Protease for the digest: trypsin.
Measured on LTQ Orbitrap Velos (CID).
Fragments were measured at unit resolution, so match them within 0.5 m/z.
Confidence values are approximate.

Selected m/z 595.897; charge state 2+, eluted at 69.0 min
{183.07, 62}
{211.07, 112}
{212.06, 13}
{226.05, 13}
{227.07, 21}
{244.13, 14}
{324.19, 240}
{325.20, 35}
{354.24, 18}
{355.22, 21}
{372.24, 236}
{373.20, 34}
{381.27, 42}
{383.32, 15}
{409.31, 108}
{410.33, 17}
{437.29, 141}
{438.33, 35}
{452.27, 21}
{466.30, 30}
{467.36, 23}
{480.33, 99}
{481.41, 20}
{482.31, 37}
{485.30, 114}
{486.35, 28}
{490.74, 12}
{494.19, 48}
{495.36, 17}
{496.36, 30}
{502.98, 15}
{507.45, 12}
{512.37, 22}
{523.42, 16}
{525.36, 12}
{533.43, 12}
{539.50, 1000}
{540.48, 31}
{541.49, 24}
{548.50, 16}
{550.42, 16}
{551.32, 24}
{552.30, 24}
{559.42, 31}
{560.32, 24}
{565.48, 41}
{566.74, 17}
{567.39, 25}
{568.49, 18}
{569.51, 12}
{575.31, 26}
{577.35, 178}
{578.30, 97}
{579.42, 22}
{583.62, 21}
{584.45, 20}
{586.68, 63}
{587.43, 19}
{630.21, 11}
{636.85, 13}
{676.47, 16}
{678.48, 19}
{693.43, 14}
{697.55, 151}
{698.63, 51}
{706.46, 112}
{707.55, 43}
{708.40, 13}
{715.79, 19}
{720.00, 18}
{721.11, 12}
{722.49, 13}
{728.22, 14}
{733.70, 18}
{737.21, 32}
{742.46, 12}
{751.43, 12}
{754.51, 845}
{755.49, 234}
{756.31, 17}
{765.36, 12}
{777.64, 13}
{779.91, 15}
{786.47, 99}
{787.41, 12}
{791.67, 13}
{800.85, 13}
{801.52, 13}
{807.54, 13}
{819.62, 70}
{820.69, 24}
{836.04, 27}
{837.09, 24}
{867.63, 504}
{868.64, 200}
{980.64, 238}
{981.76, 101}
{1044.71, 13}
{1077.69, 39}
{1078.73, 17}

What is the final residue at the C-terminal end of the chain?
Lysine, symbol K.

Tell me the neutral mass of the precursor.
The neutral mass is 1189.779 Da, from (m/z − 1.00728) × 2.

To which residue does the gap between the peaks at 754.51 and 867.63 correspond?
A residue mass of 113.08, that of leucine or isoleucine (L/I), matches the observed gap of 113.12.

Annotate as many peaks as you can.
- 372.24: y4
- 485.30: y5 +L
- 697.55: y7 +VI
- 754.51: y8 +G
- 867.63: y9 +I
- 980.64: y10 +I
- 1077.69: y11 +P
- 539.50: y11++
- 211.07: b2 +IP
- 324.19: b3 +I
- 437.29: b4 +I
- 494.19: b5 +G
- 706.46: b7 +VI
- 819.62: b8 +L
- 355.22: y4-NH3
- 575.31: b6-H2O
- 183.07: a2
- 409.31: a4
- 466.30: a5
- 565.48: a6
- 373.20: y4 iso1
- 438.33: b4 iso1
- 486.35: y5 iso1
- 495.36: b5 iso1
- 698.63: y7 iso1
- 707.55: b7 iso1
- 755.49: y8 iso1
- 820.69: b8 iso1
- 868.64: y9 iso1
- 981.76: y10 iso1
- 1078.73: y11 iso1

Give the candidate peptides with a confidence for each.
{"IPIIGVILPGAK": 0.99}